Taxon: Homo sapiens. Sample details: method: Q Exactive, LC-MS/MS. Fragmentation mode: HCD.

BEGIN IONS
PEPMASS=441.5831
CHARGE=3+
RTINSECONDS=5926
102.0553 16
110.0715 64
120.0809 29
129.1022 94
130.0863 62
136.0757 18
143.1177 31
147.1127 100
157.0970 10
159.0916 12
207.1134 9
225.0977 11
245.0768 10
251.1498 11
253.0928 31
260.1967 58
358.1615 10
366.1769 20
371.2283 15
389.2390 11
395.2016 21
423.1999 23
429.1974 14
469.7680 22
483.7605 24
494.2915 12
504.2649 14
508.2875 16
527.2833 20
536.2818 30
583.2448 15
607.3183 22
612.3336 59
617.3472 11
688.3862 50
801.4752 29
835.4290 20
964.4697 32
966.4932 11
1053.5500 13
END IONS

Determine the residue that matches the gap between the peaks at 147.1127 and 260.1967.
The observed gap, 113.0840, agrees with the residue mass of leucine or isoleucine (L/I), 113.0841.

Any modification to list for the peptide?
No.

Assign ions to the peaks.
ion	m/z
y1	147.1127
y2	260.1967
y3	389.2390
y4	504.2649
y5	617.3472
y6	688.3862
y7	801.4752
y8²⁺	469.7680
y9	1053.5500
y9²⁺	527.2833
y11²⁺	612.3336
b2	157.0970
y1-NH3	130.0863
y3-H2O	371.2283
a2	129.1022
int(DH-CO)	225.0977
int(DE)	245.0768
int(HL)	251.1498
int(DH)	253.0928
int(LDE)	358.1615
int(IDH)	366.1769
int(GIDH)	423.1999
int(ALDE)	429.1974
immonium E	102.0553
immonium H	110.0715

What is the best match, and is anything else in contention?
VGIDHLALDEIK
Reliability: firm, 99%

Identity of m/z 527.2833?
m/z 527.2833 is labelled y9²⁺, which refers to the last 9 residues (DHLALDEIK), charge 2+.

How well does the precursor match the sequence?
Referenced to the computed m/z of 441.5820, the error is +2.5 ppm.

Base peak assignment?
The identity of the m/z 147.1127 peak is y1: the last residue (K), charge 1+.

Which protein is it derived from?
Glyoxylate reductase/hydroxypyruvate reductase (GRHPR, Q9UBQ7), residues 83 to 94.